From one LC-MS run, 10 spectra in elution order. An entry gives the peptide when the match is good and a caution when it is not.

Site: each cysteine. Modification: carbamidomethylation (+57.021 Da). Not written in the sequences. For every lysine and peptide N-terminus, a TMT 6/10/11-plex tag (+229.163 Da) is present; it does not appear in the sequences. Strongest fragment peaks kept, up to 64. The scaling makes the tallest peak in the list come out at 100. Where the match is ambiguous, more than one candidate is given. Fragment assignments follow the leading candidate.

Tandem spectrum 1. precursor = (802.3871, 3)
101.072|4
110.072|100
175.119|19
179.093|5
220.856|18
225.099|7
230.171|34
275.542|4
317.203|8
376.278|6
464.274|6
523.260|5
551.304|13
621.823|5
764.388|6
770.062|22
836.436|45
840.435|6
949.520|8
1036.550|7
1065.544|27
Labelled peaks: 101.072 -> imm. Q, 110.072 -> imm. H, 175.119 -> y1, 225.099 -> int(SH), 230.171 -> cleaved tag, 317.203 -> b1, 464.274 -> b2, 523.260 -> y4-NH3, 551.304 -> b3, 621.823 -> b10-H3PO4++, 836.436 -> b6, 840.435 -> y7, 949.520 -> b7, 1036.550 -> b8, 1065.544 -> y9
Putative IDs:
- SFSLGDLSHS[Phospho]PQTAQHVER, probable, 95%

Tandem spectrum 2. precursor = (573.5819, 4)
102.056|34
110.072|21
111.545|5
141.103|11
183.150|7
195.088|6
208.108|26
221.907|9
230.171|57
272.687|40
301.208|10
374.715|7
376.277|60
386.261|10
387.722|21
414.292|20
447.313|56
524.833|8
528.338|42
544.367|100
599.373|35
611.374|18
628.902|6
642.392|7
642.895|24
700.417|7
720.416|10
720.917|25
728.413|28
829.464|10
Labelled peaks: 102.056 -> imm. E, 230.171 -> cleaved tag, 272.687 -> y3++, 301.208 -> b1, 376.277 -> y1, 414.292 -> b2, 447.313 -> y2, 528.338 -> b3, 544.367 -> y3, 599.373 -> b4, 642.392 -> b8++, 700.417 -> a5, 720.416 -> b10-H3PO4++, 728.413 -> b5, 829.464 -> b6
Putative IDs:
- ALNAETPKSS[Phospho]PLPAK, favoured, 80%
- ALNAETPKS[Phospho]SPLPAK, outside chance, 15%
Same sequence; the site is what is uncertain.

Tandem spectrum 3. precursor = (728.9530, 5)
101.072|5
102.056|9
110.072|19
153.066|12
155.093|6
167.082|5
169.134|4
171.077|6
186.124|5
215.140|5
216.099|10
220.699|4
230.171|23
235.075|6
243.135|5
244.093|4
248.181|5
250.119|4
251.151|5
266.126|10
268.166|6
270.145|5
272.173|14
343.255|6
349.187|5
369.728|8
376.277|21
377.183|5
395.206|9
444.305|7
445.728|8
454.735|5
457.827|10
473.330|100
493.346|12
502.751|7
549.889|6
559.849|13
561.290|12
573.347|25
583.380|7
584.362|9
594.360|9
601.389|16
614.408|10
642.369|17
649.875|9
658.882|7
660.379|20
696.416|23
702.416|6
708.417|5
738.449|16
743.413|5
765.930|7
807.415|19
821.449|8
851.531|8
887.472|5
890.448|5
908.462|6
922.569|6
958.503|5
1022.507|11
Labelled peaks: 101.072 -> imm. Q, 102.056 -> imm. E, 110.072 -> imm. H, 215.140 -> int(LE-CO), 216.099 -> int(TN), 230.171 -> cleaved tag, 235.075 -> int(SM[Oxidation]), 243.135 -> int(LE), 244.093 -> int(DQ), 251.151 -> int(IH), 266.126 -> int(HQ), 268.166 -> int(PVA), 343.255 -> b1, 369.728 -> y4++, 376.277 -> y1, 444.305 -> b2, 473.330 -> y2, 559.849 -> y8++, 573.347 -> b3, 583.380 -> y3-H2O, 584.362 -> y3-NH3, 594.360 -> y9-H3PO4++, 601.389 -> y3, 642.369 -> b4-H2O, 658.882 -> y10-H3PO4++, 660.379 -> b4, 708.417 -> y11-H3PO4++, 738.449 -> y4, 743.413 -> b5-CH4SO, 765.930 -> y12-H3PO4++, 807.415 -> b5, 851.531 -> y5, 887.472 -> y14-H3PO4++, 890.448 -> b6-H2O, 908.462 -> b6, 922.569 -> y6, 958.503 -> b7-CH4SO, 1022.507 -> b7
Putative IDs:
- LTESM[Oxidation]TNVLEGDSM[Oxidation]DQDVES[Phospho]PVAIHQPK, secure, 99%

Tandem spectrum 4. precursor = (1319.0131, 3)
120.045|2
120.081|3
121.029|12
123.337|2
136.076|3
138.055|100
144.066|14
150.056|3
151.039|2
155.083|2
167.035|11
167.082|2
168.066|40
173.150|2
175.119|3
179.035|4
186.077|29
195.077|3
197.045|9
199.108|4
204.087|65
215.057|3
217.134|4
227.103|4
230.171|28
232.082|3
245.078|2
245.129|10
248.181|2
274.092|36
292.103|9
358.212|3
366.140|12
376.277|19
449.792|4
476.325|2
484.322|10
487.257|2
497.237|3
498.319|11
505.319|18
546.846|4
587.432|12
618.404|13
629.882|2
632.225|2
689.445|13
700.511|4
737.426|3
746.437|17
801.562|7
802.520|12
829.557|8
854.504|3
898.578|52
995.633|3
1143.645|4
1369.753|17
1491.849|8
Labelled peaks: 120.081 -> imm. F, 230.171 -> cleaved tag, 358.212 -> int(PFL), 376.277 -> y1, 449.792 -> b4-H3PO4++, 487.257 -> int(PFLE), 497.237 -> int(PPSTN), 498.319 -> b5-H3PO4++, 505.319 -> y2, 546.846 -> b6-H3PO4++, 587.432 -> b1, 618.404 -> y3, 632.225 -> int(PEM[Oxidation]EE), 689.445 -> y4, 700.511 -> b2, 746.437 -> b10-H3PO4++, 801.562 -> a3, 802.520 -> y5, 829.557 -> b3, 898.578 -> b4-H3PO4, 995.633 -> b5-H3PO4, 1143.645 -> y8-CH4SO, 1369.753 -> y10-CH4SO, 1491.849 -> b10-H3PO4
Putative IDs:
- KLES[Phospho]PPPSTNPFLEDETTPEM[Oxidation]EELALEK, probable, 90%

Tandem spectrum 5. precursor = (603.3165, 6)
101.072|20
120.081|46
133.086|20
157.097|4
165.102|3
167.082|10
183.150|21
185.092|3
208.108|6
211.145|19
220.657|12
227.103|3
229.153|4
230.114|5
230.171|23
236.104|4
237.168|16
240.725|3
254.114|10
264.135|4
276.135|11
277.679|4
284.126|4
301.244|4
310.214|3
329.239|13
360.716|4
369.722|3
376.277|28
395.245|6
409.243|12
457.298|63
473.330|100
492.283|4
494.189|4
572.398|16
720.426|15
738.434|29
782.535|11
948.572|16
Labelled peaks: 101.072 -> imm. Q, 120.081 -> imm. F, 157.097 -> int(PS-CO), 167.082 -> int(PS-H2O), 183.150 -> int(PL-CO), 185.092 -> int(PS), 211.145 -> int(PL), 227.103 -> int(PE), 230.114 -> int(TQ), 230.171 -> cleaved tag, 237.168 -> y2++, 276.135 -> int(QF), 301.244 -> a1, 310.214 -> int(PIV), 329.239 -> b1, 376.277 -> y1, 457.298 -> b2, 473.330 -> y2, 492.283 -> int(PPSPL), 572.398 -> y3, 720.426 -> b5-H2O, 738.434 -> b5, 782.535 -> y5, 948.572 -> b7
Putative IDs:
- VQPPSPLPSSIDSNSS[Phospho]PEEATQFQPIVPK, uncertain, 40%
- VQPPSPLPS[Phospho]SIDSNSSPEEATQFQPIVPK, outside chance, 15%
- VQPPSPLPSS[Phospho]IDSNSSPEEATQFQPIVPK, outside chance, 10%
- VQPPSPLPSSIDSNS[Phospho]SPEEATQFQPIVPK, outside chance, 10%
- other, outside chance, 25%
Same sequence; the site is what is uncertain.

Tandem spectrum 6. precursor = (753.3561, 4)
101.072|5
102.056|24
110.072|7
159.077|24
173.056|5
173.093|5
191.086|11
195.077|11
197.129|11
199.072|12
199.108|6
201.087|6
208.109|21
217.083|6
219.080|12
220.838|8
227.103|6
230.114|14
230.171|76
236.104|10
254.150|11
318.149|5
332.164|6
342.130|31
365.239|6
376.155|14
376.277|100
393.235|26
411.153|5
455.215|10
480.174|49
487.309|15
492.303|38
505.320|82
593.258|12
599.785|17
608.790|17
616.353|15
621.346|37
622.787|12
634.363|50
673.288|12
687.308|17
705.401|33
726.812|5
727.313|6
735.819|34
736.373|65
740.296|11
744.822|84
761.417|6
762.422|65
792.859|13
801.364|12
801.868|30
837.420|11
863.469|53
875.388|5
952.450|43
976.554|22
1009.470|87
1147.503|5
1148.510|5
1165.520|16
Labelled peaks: 102.056 -> imm. E, 159.077 -> int(TG), 173.056 -> int(DG), 173.093 -> int(AE-CO), 191.086 -> int(M[Oxidation]A-CO), 199.072 -> int(DT-H2O), 199.108 -> int(PE-CO), 201.087 -> int(AE), 217.083 -> int(DT), 219.080 -> int(M[Oxidation]A), 227.103 -> int(PE), 230.114 -> int(TGA), 230.171 -> cleaved tag, 318.149 -> int(M[Oxidation]AV), 332.164 -> int(LM[Oxidation]A), 342.130 -> int(PED), 365.239 -> a1, 376.155 -> int(DLM[Oxidation]), 376.277 -> y1, 393.235 -> b1, 455.215 -> int(PEDL), 487.309 -> y2-H2O, 492.303 -> b2, 505.320 -> y2, 616.353 -> y3-H2O, 621.346 -> b3, 634.363 -> y3, 673.288 -> int(PEDLM[Oxidation]A), 705.401 -> y4, 736.373 -> b4, 762.422 -> y5, 837.420 -> b5, 863.469 -> y6, 952.450 -> b6, 976.554 -> y7, 1009.470 -> b7, 1165.520 -> b9-H3PO4
Putative IDs:
- YVEDTDGSS[Phospho]PEDLM[Oxidation]AVLTGAEEK, probable, 85%
- YVEDTDGS[Phospho]SPEDLM[Oxidation]AVLTGAEEK, outside chance, 15%
Same sequence; the site is what is uncertain.

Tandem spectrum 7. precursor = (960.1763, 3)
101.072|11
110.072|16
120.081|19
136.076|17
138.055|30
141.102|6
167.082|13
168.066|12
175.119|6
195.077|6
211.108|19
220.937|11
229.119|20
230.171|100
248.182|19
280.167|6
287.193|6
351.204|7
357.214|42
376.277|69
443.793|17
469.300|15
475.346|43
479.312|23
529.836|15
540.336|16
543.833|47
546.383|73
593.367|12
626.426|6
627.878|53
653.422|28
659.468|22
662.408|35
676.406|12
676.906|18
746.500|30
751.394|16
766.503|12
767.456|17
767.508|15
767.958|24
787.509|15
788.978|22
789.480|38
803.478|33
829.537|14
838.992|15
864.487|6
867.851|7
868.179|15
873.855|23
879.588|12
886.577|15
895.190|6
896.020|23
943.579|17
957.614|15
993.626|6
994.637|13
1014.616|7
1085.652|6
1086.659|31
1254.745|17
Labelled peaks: 230.171 -> cleaved tag, 376.277 -> y1, 443.793 -> b4++, 475.346 -> y2, 479.312 -> b5++, 543.833 -> b6++, 546.383 -> y3, 593.367 -> b7++, 627.878 -> b8-H3PO4++, 659.468 -> y4, 676.406 -> b9-H3PO4++, 676.906 -> b9-H3PO4++ isotope, 746.500 -> y5, 787.509 -> b3, 829.537 -> y6-CH4SO, 886.577 -> b4, 943.579 -> y7-CH4SO, 957.614 -> b5, 1014.616 -> y8-CH4SO, 1085.652 -> y9-CH4SO, 1086.659 -> b6, 1254.745 -> b8-H3PO4
Putative IDs:
- AKEVAEVS[Phospho]PLS[Phospho]AANM[Oxidation]SIAVK, probable, 95%

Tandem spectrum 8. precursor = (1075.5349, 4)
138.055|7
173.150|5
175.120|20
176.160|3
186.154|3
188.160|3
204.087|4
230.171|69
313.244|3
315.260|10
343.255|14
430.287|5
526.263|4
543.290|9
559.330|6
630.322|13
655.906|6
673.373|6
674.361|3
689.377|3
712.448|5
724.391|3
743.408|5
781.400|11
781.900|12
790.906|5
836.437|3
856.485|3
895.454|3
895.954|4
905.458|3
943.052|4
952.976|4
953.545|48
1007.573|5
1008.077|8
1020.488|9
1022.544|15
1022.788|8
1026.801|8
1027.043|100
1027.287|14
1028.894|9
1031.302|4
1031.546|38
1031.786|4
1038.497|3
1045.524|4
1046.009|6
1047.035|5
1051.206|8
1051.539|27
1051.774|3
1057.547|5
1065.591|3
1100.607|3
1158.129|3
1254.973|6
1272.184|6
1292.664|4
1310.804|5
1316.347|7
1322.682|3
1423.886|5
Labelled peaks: 175.120 -> y1, 230.171 -> cleaved tag, 315.260 -> a1, 343.255 -> b1, 430.287 -> b2, 526.263 -> y5-NH3, 543.290 -> y5, 559.330 -> b3, 630.322 -> y6, 655.906 -> y10++, 673.373 -> b4, 689.377 -> b8-H3PO4++, 712.448 -> y11++, 743.408 -> y7, 836.437 -> b5, 856.485 -> y8, 905.458 -> b6-H3PO4, 943.052 -> y16++, 953.545 -> y9, 1007.573 -> y17++, 1008.077 -> y17++ isotope, 1020.488 -> b7-H3PO4, 1100.607 -> y19++, 1310.804 -> y10, 1423.886 -> y11
Putative IDs:
- ISENYS[Phospho]DKS[Phospho]DVENADESSSSILKPLISPAAER, probable, 95%

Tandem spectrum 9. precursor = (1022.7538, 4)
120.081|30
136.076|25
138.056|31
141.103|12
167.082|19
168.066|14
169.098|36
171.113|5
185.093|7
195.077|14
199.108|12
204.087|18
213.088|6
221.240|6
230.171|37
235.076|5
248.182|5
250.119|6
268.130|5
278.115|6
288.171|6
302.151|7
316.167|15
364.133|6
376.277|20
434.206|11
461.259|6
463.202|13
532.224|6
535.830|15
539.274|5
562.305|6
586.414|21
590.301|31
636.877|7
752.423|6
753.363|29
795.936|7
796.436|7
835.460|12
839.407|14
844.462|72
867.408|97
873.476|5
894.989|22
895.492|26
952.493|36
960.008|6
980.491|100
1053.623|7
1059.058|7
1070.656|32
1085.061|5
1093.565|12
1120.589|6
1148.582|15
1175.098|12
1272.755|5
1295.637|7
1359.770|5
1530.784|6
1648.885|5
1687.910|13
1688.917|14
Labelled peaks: 120.081 -> imm. F, 136.076 -> imm. Y, 141.103 -> int(PA-CO), 167.082 -> int(PS-H2O), 169.098 -> int(PA), 171.113 -> int(PT-CO), 185.093 -> int(PS), 199.108 -> int(PT), 230.171 -> cleaved tag, 235.076 -> int(M[Oxidation]S), 250.119 -> int(YN-CO), 278.115 -> int(YN), 316.167 -> int(PAF), 376.277 -> y1, 461.259 -> b3, 463.202 -> int(PAFM[Oxidation]), 535.830 -> y8++, 562.305 -> a4, 586.414 -> y3, 590.301 -> b4, 636.877 -> y10++, 752.423 -> y13++, 753.363 -> b5, 795.936 -> y14++, 796.436 -> y14++ isotope, 835.460 -> y15-H2O++, 839.407 -> a6, 844.462 -> y15++, 867.408 -> b6, 894.989 -> y16++, 895.492 -> y16++ isotope, 952.493 -> a7, 980.491 -> b7, 1053.623 -> y8-NH3, 1070.656 -> y8, 1120.589 -> a9, 1148.582 -> b9, 1272.755 -> y10, 1295.637 -> b10, 1359.770 -> y11, 1687.910 -> y15, 1688.917 -> y15 isotope
Putative IDs:
- SGSEYNLPAFM[Oxidation]SLYS[Phospho]PTETPSGSSTTPSSGRPLK, uncertain, 50%
- SGSEYNLPAFM[Oxidation]SLY[Phospho]SPTETPSGSSTTPSSGRPLK, outside chance, 20%
- SGSEYNLPAFM[Oxidation]S[Phospho]LYSPTETPSGSSTTPSSGRPLK, outside chance, 15%
- SGSEYNLPAFM[Oxidation]SLYSPT[Phospho]ETPSGSSTTPSSGRPLK, outside chance, 5%
- other, outside chance, 10%
Same sequence; the site is what is uncertain.

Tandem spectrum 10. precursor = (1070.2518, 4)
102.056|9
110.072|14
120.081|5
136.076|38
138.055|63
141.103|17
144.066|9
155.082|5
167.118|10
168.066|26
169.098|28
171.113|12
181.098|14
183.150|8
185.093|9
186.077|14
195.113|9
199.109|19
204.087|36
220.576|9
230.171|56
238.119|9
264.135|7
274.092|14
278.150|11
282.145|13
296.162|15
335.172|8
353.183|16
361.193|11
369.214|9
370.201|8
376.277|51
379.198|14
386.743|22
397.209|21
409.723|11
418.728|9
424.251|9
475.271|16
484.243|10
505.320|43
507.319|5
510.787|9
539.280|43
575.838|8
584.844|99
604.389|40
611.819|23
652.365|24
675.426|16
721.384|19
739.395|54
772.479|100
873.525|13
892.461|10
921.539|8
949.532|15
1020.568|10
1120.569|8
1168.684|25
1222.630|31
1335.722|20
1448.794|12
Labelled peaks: 102.056 -> imm. E, 110.072 -> imm. H, 136.076 -> imm. Y, 141.103 -> int(PA-CO), 167.118 -> int(PP-CO), 169.098 -> int(PA), 171.113 -> int(AV), 181.098 -> int(PT-H2O), 185.093 -> int(SP), 195.113 -> int(PP), 199.109 -> int(PT), 230.171 -> cleaved tag, 278.150 -> int(PPT-H2O), 296.162 -> int(PPT), 361.193 -> b5-H2O++, 369.214 -> int(SPLA), 370.201 -> b5++, 376.277 -> y1, 386.743 -> y5++, 397.209 -> int(PPTT), 409.723 -> b6-H2O++, 418.728 -> b6++, 424.251 -> b2, 475.271 -> b7++, 484.243 -> int(PLASD), 505.320 -> y2, 510.787 -> b8++, 539.280 -> b3, 575.838 -> y9-H2O++, 584.844 -> y9++, 604.389 -> y3, 611.819 -> b10++, 652.365 -> b4, 675.426 -> y4, 721.384 -> b5-H2O, 739.395 -> b5, 772.479 -> y5, 873.525 -> y6, 921.539 -> a7, 949.532 -> b7, 1020.568 -> b8, 1168.684 -> y9, 1222.630 -> b10, 1335.722 -> b11, 1448.794 -> b12
Putative IDs:
- GHDLSPLASDILTNTS[Phospho]GS[Phospho]M[Oxidation]DEGDDYLPPTTPAVEK, outside chance, 20%
- GHDLSPLASDILTNT[Phospho]SGS[Phospho]M[Oxidation]DEGDDYLPPTTPAVEK, outside chance, 15%
- GHDLSPLASDILTNT[Phospho]S[Phospho]GSM[Oxidation]DEGDDYLPPTTPAVEK, outside chance, 15%
- GHDLSPLASDILT[Phospho]NTS[Phospho]GSM[Oxidation]DEGDDYLPPTTPAVEK, outside chance, 10%
- other, uncertain, 40%
Same sequence; the site is what is uncertain.

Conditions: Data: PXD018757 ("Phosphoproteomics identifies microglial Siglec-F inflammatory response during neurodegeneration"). Material from Mus musculus was analysed. Sample conditions: method: TMT labelled, phosphopeptide enrichment, LC-MS/MS. The protein sample was treated with trypsin for digestion. Fragmentation was done with HCD.